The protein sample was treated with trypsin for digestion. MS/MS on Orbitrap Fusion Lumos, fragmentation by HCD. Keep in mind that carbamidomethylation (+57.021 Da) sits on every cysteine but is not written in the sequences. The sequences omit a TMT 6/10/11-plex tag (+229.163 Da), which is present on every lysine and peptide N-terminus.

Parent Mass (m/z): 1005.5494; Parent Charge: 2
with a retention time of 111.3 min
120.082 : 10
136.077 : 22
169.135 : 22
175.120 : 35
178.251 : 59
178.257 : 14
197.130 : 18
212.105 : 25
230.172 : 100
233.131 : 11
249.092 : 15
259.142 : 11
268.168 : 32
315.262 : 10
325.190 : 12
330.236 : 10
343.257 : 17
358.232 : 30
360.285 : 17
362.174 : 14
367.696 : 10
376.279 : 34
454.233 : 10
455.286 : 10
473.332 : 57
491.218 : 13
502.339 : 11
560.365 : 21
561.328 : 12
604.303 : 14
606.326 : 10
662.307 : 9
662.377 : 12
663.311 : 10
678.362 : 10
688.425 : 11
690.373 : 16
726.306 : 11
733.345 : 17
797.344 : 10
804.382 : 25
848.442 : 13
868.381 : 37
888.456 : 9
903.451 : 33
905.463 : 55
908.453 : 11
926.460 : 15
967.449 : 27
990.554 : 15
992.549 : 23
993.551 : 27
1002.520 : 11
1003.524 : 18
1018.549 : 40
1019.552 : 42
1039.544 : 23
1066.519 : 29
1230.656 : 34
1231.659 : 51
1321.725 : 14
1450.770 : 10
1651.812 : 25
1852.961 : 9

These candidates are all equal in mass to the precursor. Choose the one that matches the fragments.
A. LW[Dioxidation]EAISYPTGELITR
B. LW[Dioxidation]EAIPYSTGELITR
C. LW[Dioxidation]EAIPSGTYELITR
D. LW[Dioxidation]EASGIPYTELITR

Best fit: D

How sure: 90%
Ion assignments:
- 136.077: immonium Y
- 175.120: y(1)
- 230.172: tag ion
- 259.142: y(2)-17
- 268.168: GIP internal
- 315.262: a(1)
- 343.257: b(1)
- 362.174: PYT internal
- 491.218: PYTE internal
- 502.339: y(4)
- 561.328: b(2)
- 604.303: PYTEL internal
- 662.377: a(3)
- 690.373: b(3)
- 848.442: b(5)
- 905.463: b(6)
- 990.554: a(7)
- 992.549: y(8)
- 993.551: y(8) isotope
- 1018.549: b(7)
- 1019.552: b(7) isotope